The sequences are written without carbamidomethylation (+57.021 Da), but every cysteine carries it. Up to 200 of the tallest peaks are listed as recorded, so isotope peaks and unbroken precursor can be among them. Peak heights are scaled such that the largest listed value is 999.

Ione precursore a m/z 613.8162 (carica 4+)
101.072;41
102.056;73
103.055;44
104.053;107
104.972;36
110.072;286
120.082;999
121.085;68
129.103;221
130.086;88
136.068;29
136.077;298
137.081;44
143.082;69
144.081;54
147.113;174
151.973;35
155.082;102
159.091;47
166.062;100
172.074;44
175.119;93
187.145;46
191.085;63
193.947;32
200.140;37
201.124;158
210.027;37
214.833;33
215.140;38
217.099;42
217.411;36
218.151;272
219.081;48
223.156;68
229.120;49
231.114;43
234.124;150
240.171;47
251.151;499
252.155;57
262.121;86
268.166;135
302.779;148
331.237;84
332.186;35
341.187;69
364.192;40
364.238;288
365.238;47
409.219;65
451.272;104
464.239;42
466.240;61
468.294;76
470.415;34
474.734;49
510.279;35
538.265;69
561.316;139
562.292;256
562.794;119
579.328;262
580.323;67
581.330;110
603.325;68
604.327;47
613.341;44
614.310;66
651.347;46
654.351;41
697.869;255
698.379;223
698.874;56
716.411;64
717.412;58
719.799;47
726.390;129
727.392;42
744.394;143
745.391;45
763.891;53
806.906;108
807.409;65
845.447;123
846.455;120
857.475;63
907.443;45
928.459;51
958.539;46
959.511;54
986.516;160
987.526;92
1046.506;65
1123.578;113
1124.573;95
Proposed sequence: LHLSQFNSMSALHEIYSYIAK
Confidence: 99%
Also possible: none
Modifications: none; Precursor mass error: +4.1 ppm; Share of listed intensity explained: 70%; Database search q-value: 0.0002; Neutral mass: 2451.236 Da
Peaks accounted for: 120.08 immonium F | 251.15 b2 | 136.08 immonium Y | 364.24 b3 | 110.07 immonium H | 218.15 y2 | 579.33 b5 | 562.29 y9++ | 697.87 y12++ | 129.10 y1-H2O | 147.11 y1 | 986.52 y8 | 201.12 y2-NH3 | 234.12 FN-CO internal | 744.39 y6 | 561.32 b5-H2O | 726.39 b6 | 562.79 y9++ M+1 | 1123.58 y9 | 581.33 y5 | 806.91 y14++ | 104.05 immonium M | 451.27 b4 | 1124.57 y9 M+1 | 987.53 y8 M+1 | 130.09 y1-NH3 | 262.12 FN internal | 331.24 y3 | 102.06 immonium E | 538.27 y14+++ | 223.16 a2 | 121.09 immonium F M+1 | 807.41 y14++ M+1 | 409.22 SALH internal | 857.48 y7 | 191.09 SM-CO internal | 466.24 HLSQ internal | 252.16 b2 M+1 | 928.46 y16-H2O++ | 219.08 SM internal | 365.24 b3 M+1 | 745.39 y6 M+1 | 137.08 immonium Y M+1 | 727.39 b6 M+1 | 464.24 b8++ | 654.35 y11++ | 101.07 immonium Q | 364.19 y6-NH3++ | 200.14 y2-H2O

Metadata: Organisms in this study: Mus musculus and Rattus norvegicus. Protease used: trypsin. Precursor fragmentation: HCD.